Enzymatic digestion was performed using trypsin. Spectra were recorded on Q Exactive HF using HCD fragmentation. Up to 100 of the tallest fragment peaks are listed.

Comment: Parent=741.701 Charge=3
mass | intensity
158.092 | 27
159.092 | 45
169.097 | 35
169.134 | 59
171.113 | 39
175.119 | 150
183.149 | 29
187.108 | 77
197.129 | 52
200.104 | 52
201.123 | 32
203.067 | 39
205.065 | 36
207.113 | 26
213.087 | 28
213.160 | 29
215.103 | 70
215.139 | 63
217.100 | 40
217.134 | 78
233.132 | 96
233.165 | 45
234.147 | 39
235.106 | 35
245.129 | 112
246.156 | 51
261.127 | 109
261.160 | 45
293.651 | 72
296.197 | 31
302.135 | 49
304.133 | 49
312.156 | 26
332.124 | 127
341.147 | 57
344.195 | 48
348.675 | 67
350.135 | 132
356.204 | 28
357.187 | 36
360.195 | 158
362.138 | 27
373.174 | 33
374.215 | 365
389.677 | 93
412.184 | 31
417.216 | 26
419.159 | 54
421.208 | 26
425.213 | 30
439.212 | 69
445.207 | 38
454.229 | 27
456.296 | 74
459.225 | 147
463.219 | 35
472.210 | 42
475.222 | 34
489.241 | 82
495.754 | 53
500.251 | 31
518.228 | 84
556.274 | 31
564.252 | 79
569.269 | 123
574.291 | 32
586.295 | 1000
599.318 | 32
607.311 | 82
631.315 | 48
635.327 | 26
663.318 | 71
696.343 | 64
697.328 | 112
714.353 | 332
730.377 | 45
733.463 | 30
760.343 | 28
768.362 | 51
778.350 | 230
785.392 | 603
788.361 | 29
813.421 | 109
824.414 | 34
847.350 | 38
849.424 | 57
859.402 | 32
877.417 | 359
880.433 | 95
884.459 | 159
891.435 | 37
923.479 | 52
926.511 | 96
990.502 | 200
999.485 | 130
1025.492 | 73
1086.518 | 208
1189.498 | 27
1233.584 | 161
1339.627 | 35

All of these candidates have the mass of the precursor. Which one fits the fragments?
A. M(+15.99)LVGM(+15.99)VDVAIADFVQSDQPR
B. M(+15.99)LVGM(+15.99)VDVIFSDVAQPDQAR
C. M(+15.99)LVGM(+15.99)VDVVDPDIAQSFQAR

B fits best. Per candidate, the matched b and y ions number 8 for A, 22 for B and 10 for C.

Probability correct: 99%
Interpreted peaks:
175.12  y1
246.16  y2
374.22  y3
489.24  y4
586.30  y5
293.65  y5^2+
714.35  y6
785.39  y7
884.46  y8
999.49  y9
500.25  y9^2+
1086.52  y10
1233.58  y11
261.13  b2
360.20  b3
417.22  b4
564.25  b5
663.32  b6
778.35  b7
877.42  b8
990.50  b9
1339.63  b12
158.09  y1-NH3
356.20  y3-H2O
357.19  y3-NH3
569.27  y5-NH3
696.34  y6-H2O
697.33  y6-NH3
348.68  y6-H2O^2+
768.36  y7-NH3
197.13  b2-CH4SO
296.20  b3-CH4SO
599.32  b6-CH4SO
760.34  b7-H2O
813.42  b8-CH4SO
859.40  b8-H2O
233.13  a2
635.33  a6
849.42  a8
171.11  internal-VA
187.11  internal-VD-CO
200.10  internal-AQ
203.07  internal-SD
205.07  internal-GM(+15.99)
207.11  internal-FS-CO
213.09  internal-PD
213.16  internal-LV
215.10  internal-VD
217.10  internal-FS-H2O
233.17  internal-IF-CO
235.11  internal-FS
261.16  internal-IF
302.14  internal-SDV
304.13  internal-VGM(+15.99)
332.12  internal-FSD-H2O
341.15  internal-QPD
350.14  internal-FSD
362.14  internal-M(+15.99)VD
373.17  internal-SDVA
412.18  internal-AQPD
419.16  internal-GM(+15.99)VD
463.22  internal-IFSD